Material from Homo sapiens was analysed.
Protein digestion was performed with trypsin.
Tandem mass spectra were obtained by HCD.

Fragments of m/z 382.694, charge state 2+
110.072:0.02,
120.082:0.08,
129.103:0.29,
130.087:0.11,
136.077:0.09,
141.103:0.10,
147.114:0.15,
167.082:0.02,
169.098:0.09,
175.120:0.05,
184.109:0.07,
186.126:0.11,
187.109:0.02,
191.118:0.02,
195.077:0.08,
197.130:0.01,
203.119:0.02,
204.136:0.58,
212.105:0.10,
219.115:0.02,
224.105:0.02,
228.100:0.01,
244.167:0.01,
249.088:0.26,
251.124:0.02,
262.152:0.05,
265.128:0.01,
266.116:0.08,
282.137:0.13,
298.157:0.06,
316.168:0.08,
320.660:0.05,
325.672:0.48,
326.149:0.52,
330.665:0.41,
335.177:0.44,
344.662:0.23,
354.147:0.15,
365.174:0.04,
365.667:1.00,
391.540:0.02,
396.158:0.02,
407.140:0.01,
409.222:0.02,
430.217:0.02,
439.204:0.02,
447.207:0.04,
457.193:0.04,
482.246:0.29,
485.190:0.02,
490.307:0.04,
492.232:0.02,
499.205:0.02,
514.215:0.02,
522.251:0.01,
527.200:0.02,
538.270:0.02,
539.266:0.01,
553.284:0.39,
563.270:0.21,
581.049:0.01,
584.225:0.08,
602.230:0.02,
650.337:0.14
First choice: NPAFMGK
Assignment confidence: very strong, 99%
PTMs: none | Chemical formula: C34H53N9O9S | Calculated monoisotopic mass: 763.3687 Da | Intensity explained: 49% | Cleavages seen: 6 of 6 | Species: Homo sapiens
Peak identities: 120.08 Imm-F | 129.10 y(1)-H2O | 130.09 y(1)-NH3 | 141.10 int PA-CO | 147.11 y(1) | 169.10 int PA | 184.11 a(2) | 186.13 y(2)-H2O | 187.11 y(2)-NH3 | 191.12 int AF-CO | 195.08 b(2)-NH3 | 204.14 y(2) | 212.11 b(2) | 219.12 int AF | 266.12 b(3)-NH3 | 316.17 int PAF | 325.67 y(6) 2+ | 335.18 y(3) | 447.21 int PAFM | 482.25 y(4) | 553.28 y(5) | 650.34 y(6)